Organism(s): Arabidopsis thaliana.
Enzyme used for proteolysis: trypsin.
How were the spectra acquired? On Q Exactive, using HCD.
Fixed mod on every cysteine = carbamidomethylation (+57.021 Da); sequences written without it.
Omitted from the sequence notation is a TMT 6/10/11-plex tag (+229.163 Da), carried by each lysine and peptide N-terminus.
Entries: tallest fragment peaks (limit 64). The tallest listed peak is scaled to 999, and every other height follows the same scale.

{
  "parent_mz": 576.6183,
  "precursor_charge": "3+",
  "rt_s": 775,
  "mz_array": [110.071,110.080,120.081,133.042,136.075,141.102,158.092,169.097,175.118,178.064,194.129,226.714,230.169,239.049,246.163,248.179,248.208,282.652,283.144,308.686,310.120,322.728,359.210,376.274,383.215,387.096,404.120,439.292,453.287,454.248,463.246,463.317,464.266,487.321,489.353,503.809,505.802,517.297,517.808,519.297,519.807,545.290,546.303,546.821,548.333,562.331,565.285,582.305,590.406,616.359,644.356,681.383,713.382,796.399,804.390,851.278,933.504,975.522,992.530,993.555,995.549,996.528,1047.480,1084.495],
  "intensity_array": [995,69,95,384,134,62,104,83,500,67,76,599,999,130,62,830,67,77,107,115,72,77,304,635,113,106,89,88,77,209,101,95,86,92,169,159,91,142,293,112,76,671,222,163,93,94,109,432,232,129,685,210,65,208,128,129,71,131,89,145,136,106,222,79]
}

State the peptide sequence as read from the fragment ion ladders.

The precursor ion at m/z 576.6183 carries charge 3+, so its neutral mass is 1726.833 Da.

Reading from the C-terminal end, the y series starts at water plus a proton (19.018):
y1 175.118: +156.100 = R
y3 383.215: +208.097 = a gap that could be A + H
y4 454.248: +71.033 = A
y5 582.305: +128.057 = Q
y6 681.383: +99.078 = V
y7 796.399: +115.016 = D
y9 1084.495: +288.096 = a gap that could be C(+57.02) + Q
From the final y ion to the full peptide (MH+): 643.35 = a gap of unknown composition

Reading the b ions from the N-terminus, with a proton (1.007) as the start:
b1 359.210: +358.203 = E with the terminal +229.16
b2 545.290: +186.080 = W
b3 644.356: +99.066 = V
b4 804.390: +160.034 = C(+57.02)
b6 1047.480: +243.090 = a gap that could be D + Q, or E + N, or G + W

From b 804.390, y 796.399 and the neutral mass: 128.06 = Q

From these steps alone: EWVCQDVQA<208.097>R.

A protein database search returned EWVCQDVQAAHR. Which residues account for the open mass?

- AH: calculated 208.096, observed 208.097
The whole peptide comes to 1726.841 Da, against 1726.833 measured.

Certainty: 0.99
Peak assignments:
- 230.169: whole tag
- 110.071: Imm-H
- 644.356: b3
- 545.290: b2
- 175.118: y1
- 582.305: y5
- 133.042: Imm-C(cam)
- 359.210: b1
- 546.303: b2+i
- 1047.480: b6
- 681.383: y6
- 454.248: y4
- 796.399: y7
- 517.297: a2
- 616.359: a3
- 804.390: b4
- 383.215: y3
- 565.285: y5-NH3
- 283.144: y5-NH3^2
- 158.092: y1-NH3
- 404.120: int CQD
- 1084.495: y9